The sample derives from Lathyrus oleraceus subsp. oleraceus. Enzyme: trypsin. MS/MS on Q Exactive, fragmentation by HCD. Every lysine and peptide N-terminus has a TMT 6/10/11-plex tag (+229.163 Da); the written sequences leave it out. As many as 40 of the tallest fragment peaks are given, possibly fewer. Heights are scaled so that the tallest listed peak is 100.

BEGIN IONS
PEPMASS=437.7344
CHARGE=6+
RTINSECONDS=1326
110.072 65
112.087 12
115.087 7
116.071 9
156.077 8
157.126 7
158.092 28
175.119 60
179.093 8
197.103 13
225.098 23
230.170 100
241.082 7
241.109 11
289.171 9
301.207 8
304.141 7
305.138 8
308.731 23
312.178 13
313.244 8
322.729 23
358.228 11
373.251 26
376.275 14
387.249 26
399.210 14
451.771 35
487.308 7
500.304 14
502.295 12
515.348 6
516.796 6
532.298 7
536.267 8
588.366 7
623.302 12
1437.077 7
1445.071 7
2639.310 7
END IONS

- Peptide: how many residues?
  Peptide length = 16 residues.

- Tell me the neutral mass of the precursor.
  It is 2620.363 Da, since (m/z − 1.00728) × 6 gives that value.

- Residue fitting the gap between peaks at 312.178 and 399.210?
  Subtraction gives 87.032, which matches the residue mass of serine (S) (87.032).

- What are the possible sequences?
  GKEEEEKEQSHSHSHR (99%)

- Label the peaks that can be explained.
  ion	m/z
y1	175.119
y2	312.178
y3	399.210
y4	536.267
y5	623.302
b2^2	322.729
b3^2	387.249
b4^2	451.771
y1-17	158.092
internal SH-28	197.103
internal SH	225.098
internal KE	487.308
immonium H	110.072
immonium R-17	112.087
tag ion	230.170

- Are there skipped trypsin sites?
  2, after K2 and K7.

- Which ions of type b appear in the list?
  b2, b3 and b4.

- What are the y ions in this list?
  y1, y2, y3, y4 and y5.